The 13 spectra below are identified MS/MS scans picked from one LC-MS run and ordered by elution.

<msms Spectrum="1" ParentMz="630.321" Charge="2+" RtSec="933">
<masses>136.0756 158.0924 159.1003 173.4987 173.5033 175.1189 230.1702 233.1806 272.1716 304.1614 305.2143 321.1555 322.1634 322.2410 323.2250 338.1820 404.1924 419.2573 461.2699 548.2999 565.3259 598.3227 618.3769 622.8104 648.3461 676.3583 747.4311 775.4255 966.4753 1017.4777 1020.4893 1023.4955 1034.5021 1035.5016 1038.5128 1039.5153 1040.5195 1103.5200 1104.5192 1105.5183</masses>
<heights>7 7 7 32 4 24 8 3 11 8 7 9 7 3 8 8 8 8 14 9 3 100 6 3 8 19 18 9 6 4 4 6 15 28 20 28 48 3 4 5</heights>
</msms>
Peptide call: [+304.2071]-NEQVM[+15.9949]YR, 99%
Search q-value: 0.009
Ion assignments: y1 175.1189; y2 338.1820; b1 419.2573; b2 548.2999; b3 676.3583; b4 775.4255; y1-NH3 158.0924; y2-NH3 321.1555; y5-CH4SO 648.3461; a4 747.4311; parent-CH4SO++ 598.3227; imm Y 136.0756; cleaved tag 305.2143

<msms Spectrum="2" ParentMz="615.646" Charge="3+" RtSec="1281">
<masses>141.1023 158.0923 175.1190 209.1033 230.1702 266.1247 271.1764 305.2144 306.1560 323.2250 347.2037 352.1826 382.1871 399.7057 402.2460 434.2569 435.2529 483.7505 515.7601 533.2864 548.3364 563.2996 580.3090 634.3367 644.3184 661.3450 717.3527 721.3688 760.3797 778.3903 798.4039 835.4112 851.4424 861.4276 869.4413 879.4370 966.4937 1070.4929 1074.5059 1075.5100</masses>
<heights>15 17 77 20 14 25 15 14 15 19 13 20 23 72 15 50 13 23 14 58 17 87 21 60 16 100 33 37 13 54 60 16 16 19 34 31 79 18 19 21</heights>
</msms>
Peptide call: [+304.2071]-EEASGTPAHQMNLR, 99%
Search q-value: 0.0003
Ion assignments: y1 175.1190; y3 402.2460; y4 533.2864; y5 661.3450; y6 798.4039; y6++ 399.7057; y7 869.4413; y8 966.4937; y8++ 483.7505; b1 434.2569; b2 563.2996; b3 634.3367; b4 721.3688; b5 778.3903; b6 879.4370; y1-NH3 158.0923; y2-NH3 271.1764; y5-NH3 644.3184; b5-H2O 760.3797; b6-H2O 861.4276; a6 851.4424; int. AH 209.1033; int. HQ 266.1247; int. PAH 306.1560; cleaved tag 305.2144

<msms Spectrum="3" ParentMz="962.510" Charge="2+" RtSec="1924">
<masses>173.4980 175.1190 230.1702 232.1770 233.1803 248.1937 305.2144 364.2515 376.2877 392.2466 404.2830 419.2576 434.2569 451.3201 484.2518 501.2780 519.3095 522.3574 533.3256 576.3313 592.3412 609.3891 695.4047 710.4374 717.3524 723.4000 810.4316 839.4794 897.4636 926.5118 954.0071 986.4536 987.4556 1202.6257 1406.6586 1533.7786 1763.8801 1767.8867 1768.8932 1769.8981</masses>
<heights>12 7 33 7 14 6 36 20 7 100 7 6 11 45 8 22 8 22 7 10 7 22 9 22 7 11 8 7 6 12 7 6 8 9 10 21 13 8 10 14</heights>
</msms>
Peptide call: [+304.2071]-SPSFSSTSETSAK[+304.2071], 99%
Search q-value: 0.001
Ion assignments: y1 451.3201; y2 522.3574; y3 609.3891; y4 710.4374; y5 839.4794; y6 926.5118; b1 392.2466; b3 576.3313; b4 723.4000; b5 810.4316; b6 897.4636; a1 364.2515; a4 695.4047; parent-NH3++ 954.0071; cleaved tag 305.2144

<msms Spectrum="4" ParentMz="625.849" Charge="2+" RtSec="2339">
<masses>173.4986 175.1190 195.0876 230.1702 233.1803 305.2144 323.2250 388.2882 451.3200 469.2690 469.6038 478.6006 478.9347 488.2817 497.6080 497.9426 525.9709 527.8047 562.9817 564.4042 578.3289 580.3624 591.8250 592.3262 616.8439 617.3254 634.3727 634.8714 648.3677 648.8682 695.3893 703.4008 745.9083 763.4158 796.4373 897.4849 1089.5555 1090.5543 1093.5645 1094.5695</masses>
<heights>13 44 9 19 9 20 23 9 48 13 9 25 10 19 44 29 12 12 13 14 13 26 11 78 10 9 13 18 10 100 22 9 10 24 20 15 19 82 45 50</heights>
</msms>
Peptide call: [+304.2071]-SIEEIAER, 90%
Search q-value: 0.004
Ion assignments: y1 175.1190; y4 488.2817; y5 617.3254; b3 634.3727; b4 763.4158; parent-H2O++ 616.8439; cleaved tag 305.2144

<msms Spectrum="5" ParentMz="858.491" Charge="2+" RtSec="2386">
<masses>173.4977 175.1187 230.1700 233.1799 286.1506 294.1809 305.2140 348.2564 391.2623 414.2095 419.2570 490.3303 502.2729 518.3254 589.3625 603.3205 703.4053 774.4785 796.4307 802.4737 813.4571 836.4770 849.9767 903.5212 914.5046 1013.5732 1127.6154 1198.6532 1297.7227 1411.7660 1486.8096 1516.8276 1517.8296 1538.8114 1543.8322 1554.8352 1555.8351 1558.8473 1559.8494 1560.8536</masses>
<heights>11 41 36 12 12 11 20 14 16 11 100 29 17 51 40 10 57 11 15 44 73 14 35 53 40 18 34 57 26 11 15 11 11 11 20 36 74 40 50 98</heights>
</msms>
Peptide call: [+304.2071]-NVANVTPLTAQQR, 99%
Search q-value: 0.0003
Ion assignments: y1 175.1187; y4 502.2729; y5 603.3205; y7 813.4571; y8 914.5046; y9 1013.5732; y10 1127.6154; y11 1198.6532; y12 1297.7227; b1 419.2570; b2 518.3254; b3 589.3625; b4 703.4053; b5 802.4737; b6 903.5212; y2-NH3 286.1506; y3-NH3 414.2095; y7-NH3 796.4307; a1 391.2623; a2 490.3303; a5 774.4785; parent-NH3++ 849.9767; cleaved tag 305.2140

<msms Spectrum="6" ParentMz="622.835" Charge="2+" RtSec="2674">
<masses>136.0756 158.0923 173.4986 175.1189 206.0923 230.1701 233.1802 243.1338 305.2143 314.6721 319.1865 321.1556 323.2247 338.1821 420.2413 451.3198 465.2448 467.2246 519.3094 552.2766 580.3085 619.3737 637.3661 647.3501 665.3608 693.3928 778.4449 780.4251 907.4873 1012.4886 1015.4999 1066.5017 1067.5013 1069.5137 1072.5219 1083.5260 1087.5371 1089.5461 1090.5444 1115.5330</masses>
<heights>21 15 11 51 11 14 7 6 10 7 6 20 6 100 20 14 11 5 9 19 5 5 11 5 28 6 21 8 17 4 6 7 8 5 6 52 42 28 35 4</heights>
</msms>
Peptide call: [+304.2071]-C[+57.0215]SILEYR, 99%
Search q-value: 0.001
Ion assignments: y1 175.1189; y2 338.1821; y3 467.2246; y4 580.3085; y5 693.3928; y6 780.4251; b1 465.2448; b2 552.2766; b3 665.3608; b4 778.4449; b5 907.4873; y1-NH3 158.0923; y2-NH3 321.1556; b3-H2O 647.3501; a3 637.3661; int. LE 243.1338; imm Y 136.0756; cleaved tag 305.2143

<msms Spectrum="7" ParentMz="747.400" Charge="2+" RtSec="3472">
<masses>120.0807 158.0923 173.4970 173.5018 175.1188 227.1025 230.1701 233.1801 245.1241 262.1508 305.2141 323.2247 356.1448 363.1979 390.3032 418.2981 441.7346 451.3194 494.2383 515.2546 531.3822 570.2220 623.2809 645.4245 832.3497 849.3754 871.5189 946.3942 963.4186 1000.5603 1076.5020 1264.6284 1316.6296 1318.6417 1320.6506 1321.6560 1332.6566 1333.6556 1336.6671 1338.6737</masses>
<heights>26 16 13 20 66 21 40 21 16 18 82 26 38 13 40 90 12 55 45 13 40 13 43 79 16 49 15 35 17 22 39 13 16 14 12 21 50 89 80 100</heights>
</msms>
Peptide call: [+304.2071]-LLNPEEMTSR, 99%
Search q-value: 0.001
Ion assignments: y1 175.1188; y2 262.1508; y3 363.1979; y4 494.2383; y5 623.2809; y7 849.3754; y8 963.4186; y9 1076.5020; b1 418.2981; b2 531.3822; b3 645.4245; b5 871.5189; b6 1000.5603; y1-NH3 158.0923; y2-NH3 245.1241; y7-NH3 832.3497; y8-NH3 946.3942; a1 390.3032; int. PE 227.1025; int. PEE 356.1448; cleaved tag 305.2141

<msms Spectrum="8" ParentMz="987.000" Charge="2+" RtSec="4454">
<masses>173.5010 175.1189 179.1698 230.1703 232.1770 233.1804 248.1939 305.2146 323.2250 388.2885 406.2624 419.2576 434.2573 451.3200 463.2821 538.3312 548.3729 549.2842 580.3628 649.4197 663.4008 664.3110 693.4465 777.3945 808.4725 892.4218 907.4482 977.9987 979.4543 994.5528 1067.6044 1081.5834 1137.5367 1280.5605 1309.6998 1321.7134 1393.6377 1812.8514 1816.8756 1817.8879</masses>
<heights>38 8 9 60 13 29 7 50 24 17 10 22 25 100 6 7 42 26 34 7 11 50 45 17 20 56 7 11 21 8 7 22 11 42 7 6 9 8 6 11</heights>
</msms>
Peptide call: [+304.2071]-EDDLDSWDLEK[+304.2071], 99%
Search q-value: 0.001
Ion assignments: y1 451.3200; y2 580.3628; y3 693.4465; y4 808.4725; y5 994.5528; y6 1081.5834; y8 1309.6998; b1 434.2573; b2 549.2842; b3 664.3110; b4 777.3945; b5 892.4218; b6 979.4543; b8 1280.5605; b9 1393.6377; a1 406.2624; parent-H2O++ 977.9987; cleaved tag 305.2146

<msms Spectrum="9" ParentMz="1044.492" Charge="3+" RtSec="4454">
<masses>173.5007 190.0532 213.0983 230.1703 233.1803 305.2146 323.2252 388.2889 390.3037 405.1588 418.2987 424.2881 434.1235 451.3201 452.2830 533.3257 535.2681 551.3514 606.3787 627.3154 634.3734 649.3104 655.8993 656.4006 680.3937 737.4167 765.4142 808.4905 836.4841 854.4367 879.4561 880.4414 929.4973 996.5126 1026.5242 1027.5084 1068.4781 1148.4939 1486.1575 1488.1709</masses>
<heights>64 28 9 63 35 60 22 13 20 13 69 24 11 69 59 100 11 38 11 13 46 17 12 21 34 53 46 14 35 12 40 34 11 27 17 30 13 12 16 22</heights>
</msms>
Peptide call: [+304.2071]-FVEGVC[+57.0215]PFC[+57.0215]GYEEARGDQC[+57.0215]DK[+304.2071], 90%
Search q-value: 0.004
Ion assignments: y1 451.3201; y4 854.4367; y8++ 627.3154; y15++ 1068.4781; y16++ 1148.4939; b1 452.2830; b2 551.3514; b3 680.3937; b4 737.4167; b5 836.4841; b6 996.5126; a1 424.2881; a5 808.4905; int. C[+57.0215]PF 405.1588; cleaved tag 305.2146

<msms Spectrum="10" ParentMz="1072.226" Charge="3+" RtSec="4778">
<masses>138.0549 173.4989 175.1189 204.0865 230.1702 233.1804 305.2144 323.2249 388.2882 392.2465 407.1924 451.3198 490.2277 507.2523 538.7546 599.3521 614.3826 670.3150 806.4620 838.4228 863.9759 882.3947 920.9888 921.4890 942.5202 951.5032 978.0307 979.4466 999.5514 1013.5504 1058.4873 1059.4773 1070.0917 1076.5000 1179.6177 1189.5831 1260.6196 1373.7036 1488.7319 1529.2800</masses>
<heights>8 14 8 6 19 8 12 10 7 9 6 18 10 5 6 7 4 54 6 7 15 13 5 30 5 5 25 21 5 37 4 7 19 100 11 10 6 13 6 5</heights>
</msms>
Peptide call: [+304.2071]-SSSTGNLLDK[+304.2071]DDLALPPPDYGTSSR, 99%
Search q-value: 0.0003
Ion assignments: y1 175.1189; y5 507.2523; y6 670.3150; y8 882.3947; y9 979.4466; y9++ 490.2277; y10 1076.5000; y10++ 538.7546; y11 1189.5831; y12 1260.6196; y13 1373.7036; y14 1488.7319; b1 392.2465; b6 838.4228; b7 951.5032; b9 1179.6177; b10++ 806.4620; b11++ 863.9759; b12++ 921.4890; b13++ 978.0307; b14++ 1013.5504; b15++ 1070.0917; y10-H2O 1058.4873; y10-NH3 1059.4773; int. PPPD 407.1924; cleaved tag 305.2144

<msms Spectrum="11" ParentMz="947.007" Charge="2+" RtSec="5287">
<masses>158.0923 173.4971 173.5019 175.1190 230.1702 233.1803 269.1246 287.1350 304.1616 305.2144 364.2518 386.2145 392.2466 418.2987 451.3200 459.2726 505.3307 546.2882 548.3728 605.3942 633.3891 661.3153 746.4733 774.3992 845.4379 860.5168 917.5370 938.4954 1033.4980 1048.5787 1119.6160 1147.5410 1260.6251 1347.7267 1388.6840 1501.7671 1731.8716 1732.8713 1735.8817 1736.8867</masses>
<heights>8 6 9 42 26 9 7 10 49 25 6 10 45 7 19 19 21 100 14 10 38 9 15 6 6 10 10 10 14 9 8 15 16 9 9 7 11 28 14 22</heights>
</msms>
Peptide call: [+304.2071]-SLQLNGMALDLEER, 99%
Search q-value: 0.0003
Ion assignments: y1 175.1190; y2 304.1616; y4 546.2882; y5 661.3153; y6 774.3992; y7 845.4379; y9 1033.4980; y10 1147.5410; y11 1260.6251; y12 1388.6840; y13 1501.7671; b1 392.2466; b2 505.3307; b3 633.3891; b4 746.4733; b5 860.5168; b6 917.5370; b7 1048.5787; b8 1119.6160; b10 1347.7267; y1-NH3 158.0923; y2-NH3 287.1350; a1 364.2518; a3 605.3942; parent-NH3++ 938.4954; cleaved tag 305.2144

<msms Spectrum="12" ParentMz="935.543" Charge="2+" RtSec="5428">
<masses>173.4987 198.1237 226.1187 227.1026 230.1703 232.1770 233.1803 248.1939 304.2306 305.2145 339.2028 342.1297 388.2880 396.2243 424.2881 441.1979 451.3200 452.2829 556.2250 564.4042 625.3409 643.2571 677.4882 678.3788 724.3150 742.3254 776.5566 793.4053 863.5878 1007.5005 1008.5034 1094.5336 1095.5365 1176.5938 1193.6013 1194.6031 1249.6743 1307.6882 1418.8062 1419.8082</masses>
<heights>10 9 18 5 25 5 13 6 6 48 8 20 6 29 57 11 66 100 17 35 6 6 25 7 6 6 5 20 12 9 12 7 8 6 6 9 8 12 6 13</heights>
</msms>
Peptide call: [+304.2071]-FPEDVDSVIIK[+304.2071], 99%
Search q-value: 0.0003
Ion assignments: y1 451.3200; y2 564.4042; y3 677.4882; y4 776.5566; y5 863.5878; y10 1418.8062; b1 452.2829; b3 678.3788; b4 793.4053; b6 1007.5005; b7 1094.5336; b8 1193.6013; a1 424.2881; int. PE 227.1026; int. PED 342.1297; int. PEDV 441.1979; int. PEDVD 556.2250; int. PEDVDS 643.2571; cleaved tag 305.2145; b6 isotope 1008.5034; b7 isotope 1095.5365; b8 isotope 1194.6031

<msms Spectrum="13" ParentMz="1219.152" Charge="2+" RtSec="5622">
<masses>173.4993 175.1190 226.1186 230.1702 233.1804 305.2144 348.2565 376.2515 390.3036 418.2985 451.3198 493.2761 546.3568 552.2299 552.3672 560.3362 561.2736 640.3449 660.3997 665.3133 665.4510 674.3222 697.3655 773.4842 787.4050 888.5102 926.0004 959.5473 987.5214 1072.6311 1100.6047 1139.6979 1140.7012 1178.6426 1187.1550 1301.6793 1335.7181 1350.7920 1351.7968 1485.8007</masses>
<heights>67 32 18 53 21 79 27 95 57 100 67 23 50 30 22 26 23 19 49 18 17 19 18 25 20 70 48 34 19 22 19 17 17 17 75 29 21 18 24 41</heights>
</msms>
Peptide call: [+304.2071]-LQNLDALSNLTVLSM[+15.9949]QSNR, 90%
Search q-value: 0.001
Ion assignments: y1 175.1190; b1 418.2985; b2 546.3568; b3 660.3997; b4 773.4842; b5 888.5102; b6 959.5473; b7 1072.6311; y6-CH4SO 674.3222; y7-CH4SO 787.4050; y9-CH4SO 987.5214; y10-CH4SO 1100.6047; y12-CH4SO 1301.6793; y14-CH4SO 1485.8007; a1 390.3036; parent-CH4SO++ 1187.1550; cleaved tag 305.2144

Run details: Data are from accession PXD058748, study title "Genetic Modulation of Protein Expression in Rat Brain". The material is from Rattus norvegicus. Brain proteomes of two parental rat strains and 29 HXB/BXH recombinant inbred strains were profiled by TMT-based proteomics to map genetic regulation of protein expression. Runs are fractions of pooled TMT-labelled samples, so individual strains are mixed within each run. Conditions of this sample: material: whole brain. Digestion protease: trypsin. Spectra were acquired by HCD fragmentation; the instrument was Orbitrap Fusion.